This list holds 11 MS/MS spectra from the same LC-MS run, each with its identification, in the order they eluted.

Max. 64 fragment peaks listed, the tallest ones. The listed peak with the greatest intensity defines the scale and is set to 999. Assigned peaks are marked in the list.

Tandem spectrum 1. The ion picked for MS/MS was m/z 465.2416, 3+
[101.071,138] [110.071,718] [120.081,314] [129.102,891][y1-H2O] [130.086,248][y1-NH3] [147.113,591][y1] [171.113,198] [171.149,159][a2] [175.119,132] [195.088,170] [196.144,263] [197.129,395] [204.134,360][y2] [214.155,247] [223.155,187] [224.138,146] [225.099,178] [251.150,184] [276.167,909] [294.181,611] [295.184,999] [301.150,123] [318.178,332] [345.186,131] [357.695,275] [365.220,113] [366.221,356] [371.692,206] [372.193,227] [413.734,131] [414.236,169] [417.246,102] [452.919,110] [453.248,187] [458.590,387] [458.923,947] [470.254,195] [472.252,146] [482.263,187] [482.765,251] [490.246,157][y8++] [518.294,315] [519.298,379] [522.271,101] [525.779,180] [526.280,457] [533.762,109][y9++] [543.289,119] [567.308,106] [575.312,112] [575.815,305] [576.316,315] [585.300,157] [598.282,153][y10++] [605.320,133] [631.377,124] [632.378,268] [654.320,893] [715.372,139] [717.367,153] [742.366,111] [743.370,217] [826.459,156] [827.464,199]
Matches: {"VVESPYRTEEGK": "90%"}
Precursor error: +10.4 ppm; Backbone bonds with an ion: 5 of 11
Likely interfering peptide: QLVSHGHITVNGK (3+, m/z 463.92): y3 318.178, y4 417.246, y5 518.294, y6 631.377

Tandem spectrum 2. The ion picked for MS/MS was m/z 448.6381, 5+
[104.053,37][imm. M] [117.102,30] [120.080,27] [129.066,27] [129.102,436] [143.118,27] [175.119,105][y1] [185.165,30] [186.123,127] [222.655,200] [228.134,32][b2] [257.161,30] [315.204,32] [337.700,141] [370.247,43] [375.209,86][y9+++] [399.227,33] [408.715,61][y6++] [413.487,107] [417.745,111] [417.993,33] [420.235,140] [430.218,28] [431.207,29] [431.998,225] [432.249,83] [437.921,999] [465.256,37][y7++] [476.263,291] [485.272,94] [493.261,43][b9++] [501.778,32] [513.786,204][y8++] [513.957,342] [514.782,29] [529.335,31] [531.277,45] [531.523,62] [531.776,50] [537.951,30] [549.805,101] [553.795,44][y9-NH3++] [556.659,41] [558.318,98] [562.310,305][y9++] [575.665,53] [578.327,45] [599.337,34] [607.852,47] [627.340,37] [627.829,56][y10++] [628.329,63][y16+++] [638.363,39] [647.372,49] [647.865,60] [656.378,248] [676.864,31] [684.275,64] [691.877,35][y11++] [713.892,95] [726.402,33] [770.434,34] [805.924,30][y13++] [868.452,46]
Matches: {"VQESGKPMKMPPLNAYHRR": "99%"}
Precursor error: +1.2 ppm; Backbone bonds with an ion: 10 of 18

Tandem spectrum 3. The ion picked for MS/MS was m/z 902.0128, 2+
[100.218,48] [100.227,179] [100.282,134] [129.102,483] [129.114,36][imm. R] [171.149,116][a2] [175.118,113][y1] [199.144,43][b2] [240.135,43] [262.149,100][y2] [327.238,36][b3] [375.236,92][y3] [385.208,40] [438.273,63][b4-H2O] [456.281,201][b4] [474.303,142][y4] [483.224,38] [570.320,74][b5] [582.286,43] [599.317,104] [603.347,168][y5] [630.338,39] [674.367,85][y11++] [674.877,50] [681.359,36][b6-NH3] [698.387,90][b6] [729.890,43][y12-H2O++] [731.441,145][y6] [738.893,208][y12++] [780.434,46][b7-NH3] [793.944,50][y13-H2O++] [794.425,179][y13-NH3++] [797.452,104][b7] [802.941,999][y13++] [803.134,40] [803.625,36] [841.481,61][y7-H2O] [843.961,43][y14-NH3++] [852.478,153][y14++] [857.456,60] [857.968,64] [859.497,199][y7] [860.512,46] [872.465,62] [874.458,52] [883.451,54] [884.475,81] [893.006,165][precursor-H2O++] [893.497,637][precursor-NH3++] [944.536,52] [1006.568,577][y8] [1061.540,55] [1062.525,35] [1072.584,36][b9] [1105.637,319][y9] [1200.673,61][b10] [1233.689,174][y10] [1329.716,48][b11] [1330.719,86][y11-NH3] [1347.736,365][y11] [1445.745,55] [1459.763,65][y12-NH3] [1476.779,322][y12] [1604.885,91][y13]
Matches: {"VVKENQVFQKEVISR": "99%"}
Precursor error: +3.3 ppm; Backbone bonds with an ion: 14 of 14

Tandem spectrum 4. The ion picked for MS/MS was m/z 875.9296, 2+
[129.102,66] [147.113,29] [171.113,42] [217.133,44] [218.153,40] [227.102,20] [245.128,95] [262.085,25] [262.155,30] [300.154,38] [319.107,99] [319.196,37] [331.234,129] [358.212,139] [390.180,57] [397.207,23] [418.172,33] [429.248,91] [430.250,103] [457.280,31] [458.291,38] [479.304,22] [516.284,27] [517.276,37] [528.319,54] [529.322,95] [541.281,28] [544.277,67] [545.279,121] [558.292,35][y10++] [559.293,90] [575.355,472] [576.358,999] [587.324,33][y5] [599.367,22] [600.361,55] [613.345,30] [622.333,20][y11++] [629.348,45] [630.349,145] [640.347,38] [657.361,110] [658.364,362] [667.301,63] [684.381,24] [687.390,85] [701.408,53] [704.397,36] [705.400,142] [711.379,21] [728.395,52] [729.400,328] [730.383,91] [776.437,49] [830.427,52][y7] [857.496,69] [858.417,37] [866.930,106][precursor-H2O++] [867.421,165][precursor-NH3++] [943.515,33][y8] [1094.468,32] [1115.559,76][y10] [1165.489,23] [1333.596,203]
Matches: {"QYSEKGDIGWGNQIR": "90%"}
Precursor error: +0.7 ppm; Backbone bonds with an ion: 5 of 14

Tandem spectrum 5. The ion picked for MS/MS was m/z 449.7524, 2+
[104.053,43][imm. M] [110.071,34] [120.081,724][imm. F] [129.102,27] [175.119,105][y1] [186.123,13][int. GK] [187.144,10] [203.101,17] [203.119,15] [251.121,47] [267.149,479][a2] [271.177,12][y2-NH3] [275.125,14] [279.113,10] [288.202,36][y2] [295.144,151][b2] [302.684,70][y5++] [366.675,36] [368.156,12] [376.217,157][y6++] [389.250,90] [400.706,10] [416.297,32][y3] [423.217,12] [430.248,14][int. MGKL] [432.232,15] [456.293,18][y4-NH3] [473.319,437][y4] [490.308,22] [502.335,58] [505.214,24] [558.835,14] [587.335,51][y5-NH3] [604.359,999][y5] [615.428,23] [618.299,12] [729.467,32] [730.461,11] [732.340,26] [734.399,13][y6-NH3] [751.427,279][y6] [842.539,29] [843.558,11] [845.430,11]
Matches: {"FFMGKLR": "99%"}
Precursor error: +0.9 ppm; Backbone bonds with an ion: 6 of 6
Likely interfering peptide: TEHHLNLLTIR (3+, m/z 449.59): b3 368.156, y3 389.250, y4 502.335, b4 505.214, b5 618.299, b6 732.340, y7 842.539, b7 845.430

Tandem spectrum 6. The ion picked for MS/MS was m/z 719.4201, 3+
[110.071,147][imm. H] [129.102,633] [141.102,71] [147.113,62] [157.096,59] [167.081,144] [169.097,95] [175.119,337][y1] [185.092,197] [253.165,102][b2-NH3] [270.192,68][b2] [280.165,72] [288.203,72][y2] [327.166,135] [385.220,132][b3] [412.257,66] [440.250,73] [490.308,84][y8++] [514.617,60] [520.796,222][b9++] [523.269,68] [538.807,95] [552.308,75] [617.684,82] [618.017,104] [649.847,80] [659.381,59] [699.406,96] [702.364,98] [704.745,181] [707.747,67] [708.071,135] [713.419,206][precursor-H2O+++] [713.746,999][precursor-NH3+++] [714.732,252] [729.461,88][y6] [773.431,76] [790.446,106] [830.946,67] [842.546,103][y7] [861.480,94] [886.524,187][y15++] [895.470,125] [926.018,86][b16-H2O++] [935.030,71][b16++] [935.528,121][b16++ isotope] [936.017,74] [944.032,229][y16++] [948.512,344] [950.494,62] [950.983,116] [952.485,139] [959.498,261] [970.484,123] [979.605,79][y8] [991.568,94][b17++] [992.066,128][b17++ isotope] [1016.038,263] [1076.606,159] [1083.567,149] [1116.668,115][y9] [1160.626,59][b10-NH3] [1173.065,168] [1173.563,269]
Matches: {"LRDVGLRTEHHLNLLTIR": "90%"}
Precursor error: +2.2 ppm; Backbone bonds with an ion: 8 of 17
Likely interfering peptide: KLQEDIDQIKSATEVASKR (3+, m/z 720.39): y7 790.446, y8 861.480, y9 948.512, b8 970.484, y10 1076.606, b9 1083.567

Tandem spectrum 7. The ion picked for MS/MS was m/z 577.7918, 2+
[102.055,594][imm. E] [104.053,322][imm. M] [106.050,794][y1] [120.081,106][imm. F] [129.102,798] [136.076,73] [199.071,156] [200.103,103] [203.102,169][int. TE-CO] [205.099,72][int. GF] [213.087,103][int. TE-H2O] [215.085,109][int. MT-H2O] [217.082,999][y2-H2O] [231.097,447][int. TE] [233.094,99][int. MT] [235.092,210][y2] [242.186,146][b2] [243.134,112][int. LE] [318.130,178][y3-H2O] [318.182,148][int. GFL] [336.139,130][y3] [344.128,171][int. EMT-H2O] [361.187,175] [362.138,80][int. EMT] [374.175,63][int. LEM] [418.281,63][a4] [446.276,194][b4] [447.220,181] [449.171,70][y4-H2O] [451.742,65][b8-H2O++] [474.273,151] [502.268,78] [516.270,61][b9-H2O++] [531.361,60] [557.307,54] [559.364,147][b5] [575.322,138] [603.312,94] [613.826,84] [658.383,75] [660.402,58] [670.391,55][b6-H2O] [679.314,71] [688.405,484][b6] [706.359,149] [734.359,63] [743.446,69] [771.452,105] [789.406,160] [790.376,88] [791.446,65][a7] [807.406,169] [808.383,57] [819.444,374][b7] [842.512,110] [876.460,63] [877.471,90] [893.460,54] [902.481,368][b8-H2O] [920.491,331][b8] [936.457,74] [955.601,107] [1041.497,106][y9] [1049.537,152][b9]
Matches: {"IKGFLEMTES": "99%"}
Precursor error: +0.1 ppm; Backbone bonds with an ion: 8 of 9

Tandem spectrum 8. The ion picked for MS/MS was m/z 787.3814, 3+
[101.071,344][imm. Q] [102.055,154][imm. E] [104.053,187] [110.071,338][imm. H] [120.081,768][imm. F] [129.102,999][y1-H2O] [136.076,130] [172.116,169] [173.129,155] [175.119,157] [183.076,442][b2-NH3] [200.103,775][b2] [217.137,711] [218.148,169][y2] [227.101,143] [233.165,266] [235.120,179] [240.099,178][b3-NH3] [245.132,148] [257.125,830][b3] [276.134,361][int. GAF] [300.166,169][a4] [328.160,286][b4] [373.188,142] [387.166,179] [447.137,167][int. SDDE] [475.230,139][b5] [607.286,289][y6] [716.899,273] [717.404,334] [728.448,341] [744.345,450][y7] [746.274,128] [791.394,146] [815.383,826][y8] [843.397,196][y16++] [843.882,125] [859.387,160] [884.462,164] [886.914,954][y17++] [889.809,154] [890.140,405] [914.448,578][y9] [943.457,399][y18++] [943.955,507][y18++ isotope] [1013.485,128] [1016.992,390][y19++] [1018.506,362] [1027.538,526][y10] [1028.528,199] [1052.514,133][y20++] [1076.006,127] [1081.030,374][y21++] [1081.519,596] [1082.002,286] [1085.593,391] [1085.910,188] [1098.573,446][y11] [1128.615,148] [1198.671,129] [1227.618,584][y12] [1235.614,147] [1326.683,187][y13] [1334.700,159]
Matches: {"AQGAFISDDEVEALVAHCASQAK": "99%"}
Precursor error: +4.6 ppm; Backbone bonds with an ion: 15 of 22

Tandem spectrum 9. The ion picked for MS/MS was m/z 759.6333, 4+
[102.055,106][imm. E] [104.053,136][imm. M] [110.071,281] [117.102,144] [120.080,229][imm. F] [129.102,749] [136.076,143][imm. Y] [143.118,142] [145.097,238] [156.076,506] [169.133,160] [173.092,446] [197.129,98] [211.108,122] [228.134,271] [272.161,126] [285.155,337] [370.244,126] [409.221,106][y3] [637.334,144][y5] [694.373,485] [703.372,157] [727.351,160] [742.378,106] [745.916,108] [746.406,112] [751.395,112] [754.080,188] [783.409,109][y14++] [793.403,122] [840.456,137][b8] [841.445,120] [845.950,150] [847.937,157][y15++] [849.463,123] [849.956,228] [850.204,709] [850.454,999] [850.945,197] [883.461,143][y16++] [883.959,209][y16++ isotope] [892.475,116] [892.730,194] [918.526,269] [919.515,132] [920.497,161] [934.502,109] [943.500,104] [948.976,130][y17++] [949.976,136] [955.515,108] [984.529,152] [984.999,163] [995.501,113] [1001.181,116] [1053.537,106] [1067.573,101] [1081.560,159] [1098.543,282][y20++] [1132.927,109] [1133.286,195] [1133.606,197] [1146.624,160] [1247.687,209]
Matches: {"VVEAEAQIPMAMAEAFRNGNLGVLDYAR": "90%"}
Precursor error: +1.2 ppm; Backbone bonds with an ion: 7 of 27

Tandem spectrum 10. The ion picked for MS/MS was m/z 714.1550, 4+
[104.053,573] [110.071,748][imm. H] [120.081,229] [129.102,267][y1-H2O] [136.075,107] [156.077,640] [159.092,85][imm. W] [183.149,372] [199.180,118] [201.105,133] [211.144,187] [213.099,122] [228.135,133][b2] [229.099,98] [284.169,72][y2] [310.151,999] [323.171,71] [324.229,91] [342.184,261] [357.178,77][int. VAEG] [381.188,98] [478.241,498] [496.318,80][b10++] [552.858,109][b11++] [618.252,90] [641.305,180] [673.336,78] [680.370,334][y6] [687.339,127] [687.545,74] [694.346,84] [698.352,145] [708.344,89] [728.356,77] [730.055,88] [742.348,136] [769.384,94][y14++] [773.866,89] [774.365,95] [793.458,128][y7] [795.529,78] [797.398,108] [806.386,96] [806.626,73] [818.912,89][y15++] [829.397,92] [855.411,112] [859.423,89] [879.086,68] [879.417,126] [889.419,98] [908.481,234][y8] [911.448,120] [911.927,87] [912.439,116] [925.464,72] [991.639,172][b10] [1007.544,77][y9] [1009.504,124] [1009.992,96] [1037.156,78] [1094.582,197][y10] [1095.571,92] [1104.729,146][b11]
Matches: {"LNIVKGLGPVLIVAEGWSVDLPAEVHK": "90%"}
Precursor error: -8.9 ppm; Backbone bonds with an ion: 11 of 26
Likely interfering peptide: MPILENMVAGDKMDPVSAAHDLLSHFTYPAPGH (5+, m/z 713.15): y1 156.077, y2 213.099, b2 229.099, y3 310.151, b3 342.184, y4 381.188, y5 478.241, y6 641.305, b6 698.352, y7 742.348, b7 829.397, y8 889.419

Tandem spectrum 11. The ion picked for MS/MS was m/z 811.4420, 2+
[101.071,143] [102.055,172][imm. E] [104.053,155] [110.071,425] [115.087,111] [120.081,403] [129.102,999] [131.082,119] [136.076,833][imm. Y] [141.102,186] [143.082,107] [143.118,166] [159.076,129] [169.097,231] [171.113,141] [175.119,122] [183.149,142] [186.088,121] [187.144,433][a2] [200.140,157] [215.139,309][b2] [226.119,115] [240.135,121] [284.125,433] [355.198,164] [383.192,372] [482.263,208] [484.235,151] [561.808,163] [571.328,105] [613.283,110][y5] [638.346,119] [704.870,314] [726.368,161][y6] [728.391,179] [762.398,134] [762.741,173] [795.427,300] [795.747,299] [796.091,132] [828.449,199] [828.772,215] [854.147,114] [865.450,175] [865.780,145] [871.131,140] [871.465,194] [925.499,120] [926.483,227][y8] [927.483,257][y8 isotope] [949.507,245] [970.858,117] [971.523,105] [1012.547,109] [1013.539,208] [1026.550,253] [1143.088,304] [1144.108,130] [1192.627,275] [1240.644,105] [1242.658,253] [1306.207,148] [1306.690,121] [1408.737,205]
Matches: {"LTPADVVSILEKSYS": "90%"}
Precursor error: +5.2 ppm; Backbone bonds with an ion: 4 of 14

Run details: The sample was taken from Akkermansia muciniphila ATCC BAA-835. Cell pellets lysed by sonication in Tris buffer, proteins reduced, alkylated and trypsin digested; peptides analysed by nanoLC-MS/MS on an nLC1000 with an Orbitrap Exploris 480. Sample conditions: strain: MucT (ATCC BAA-835); material: cells; medium: basal medium; treatment: vehicle control; time: 21 h. Proteolysis: trypsin. These are HCD spectra acquired on Orbitrap Exploris 480.